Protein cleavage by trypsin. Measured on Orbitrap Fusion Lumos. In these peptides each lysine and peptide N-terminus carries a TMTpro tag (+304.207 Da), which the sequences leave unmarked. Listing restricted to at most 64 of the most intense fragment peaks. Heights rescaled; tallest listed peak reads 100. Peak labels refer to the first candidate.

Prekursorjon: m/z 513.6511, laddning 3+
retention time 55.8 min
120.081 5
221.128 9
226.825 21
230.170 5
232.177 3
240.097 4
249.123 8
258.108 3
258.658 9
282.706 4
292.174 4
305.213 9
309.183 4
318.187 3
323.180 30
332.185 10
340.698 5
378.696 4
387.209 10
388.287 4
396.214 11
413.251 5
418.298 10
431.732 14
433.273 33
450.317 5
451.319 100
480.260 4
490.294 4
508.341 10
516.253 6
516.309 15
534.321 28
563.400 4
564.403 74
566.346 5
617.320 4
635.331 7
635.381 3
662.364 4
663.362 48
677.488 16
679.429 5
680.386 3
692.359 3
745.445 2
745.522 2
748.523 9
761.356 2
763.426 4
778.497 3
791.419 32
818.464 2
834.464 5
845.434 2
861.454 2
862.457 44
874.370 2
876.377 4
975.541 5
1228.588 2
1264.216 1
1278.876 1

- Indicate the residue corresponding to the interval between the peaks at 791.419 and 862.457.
  Gap of 71.038 observed, consistent with residue mass 71.037 for alanine (A).

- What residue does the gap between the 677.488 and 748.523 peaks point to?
  Gap: 71.035 | Match: alanine (A) | Residue mass: 71.037

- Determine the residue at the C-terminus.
  Lysine, symbol K.

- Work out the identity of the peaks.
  {"451.319": "y_1 +K", "564.403": "y_2 +L", "282.706": "y_2++", "677.488": "y_3 +L", "748.523": "y_4 +A", "433.273": "b_1 +Q", "534.321": "b_2 +T", "663.362": "b_3 +E", "791.419": "b_4 +Q", "862.457": "b_5 +A", "975.541": "b_6 +L", "516.309": "b_2-H2O", "845.434": "b_5-NH3", "763.426": "a_4", "834.464": "a_5", "240.097": "EQ-H2O internal", "258.108": "EQ internal", "305.213": "cleaved tag"}

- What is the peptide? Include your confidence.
  #1 QTEQALLK	99%

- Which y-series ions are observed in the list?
  y1, y2, y3 and y4.